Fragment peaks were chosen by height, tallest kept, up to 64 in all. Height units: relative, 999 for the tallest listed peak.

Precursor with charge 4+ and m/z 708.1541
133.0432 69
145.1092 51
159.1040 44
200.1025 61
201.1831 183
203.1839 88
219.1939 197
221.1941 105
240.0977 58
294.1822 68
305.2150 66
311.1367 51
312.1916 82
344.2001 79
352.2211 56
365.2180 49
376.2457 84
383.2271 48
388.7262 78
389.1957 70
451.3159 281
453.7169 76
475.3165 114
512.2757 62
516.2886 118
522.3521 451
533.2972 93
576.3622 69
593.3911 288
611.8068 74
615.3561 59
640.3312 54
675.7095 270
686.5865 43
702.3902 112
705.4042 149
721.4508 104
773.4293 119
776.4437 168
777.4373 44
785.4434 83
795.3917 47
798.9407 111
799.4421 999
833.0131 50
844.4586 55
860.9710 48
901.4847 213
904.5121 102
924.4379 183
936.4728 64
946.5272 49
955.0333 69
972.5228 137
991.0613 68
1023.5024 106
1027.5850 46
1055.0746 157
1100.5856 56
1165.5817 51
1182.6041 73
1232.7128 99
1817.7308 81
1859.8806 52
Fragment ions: {"immonium C(cam)": 133.0432, "int. QA": 200.1025, "int. PLT-H2O": 294.1822, "whole tag": 305.2150, "int. PLT": 312.1916, "b1": 376.2457, "int. PLTA": 383.2271, "y1": 451.3159, "b2": 475.3165, "int. PLTAE": 512.2757, "y2": 522.3521, "b3": 576.3622, "y3": 593.3911, "int. PLTAEQ": 640.3312, "b4": 705.4042, "y4": 721.4508, "b5": 776.4437, "b5 M+1": 777.4373, "b9++": 799.4421, "y10++": 833.0131, "b11++": 904.5121, "b6": 936.4728, "b12-NH3++": 946.5272, "b12++": 955.0333, "y13++": 1027.5850, "b14++": 1055.0746, "b8": 1165.5817, "y9": 1232.7128}
Likeliest peptide: [iTRAQ8plex]-AVTEAC[Carbamidomethyl]TQK[iTRAQ8plex]PLTAEQAAK[iTRAQ8plex]
Estimated probability: 99%
Next best: none in contention
PTMs: an iTRAQ 8-plex tag on the N-terminus, carbamidomethylation on C6, an iTRAQ 8-plex tag on K9 and an iTRAQ 8-plex tag on K18; Formula: C101[13C]21H209N32[15N]3O38S; Calculated monoisotopic mass: 2828.5834 Da; Precursor error: +1.4 ppm; Intensity explained: 54%; Bonds covered: 14 of 17; Order taken from the database: T7-Q8, P10-L11, A13-E14

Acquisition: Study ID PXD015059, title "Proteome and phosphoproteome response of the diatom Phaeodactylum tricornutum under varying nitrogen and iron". Organism: Phaeodactylum tricornutum. The sample: material: cells; fraction: fraction 2. The measurements were made on LTQ Orbitrap Velos.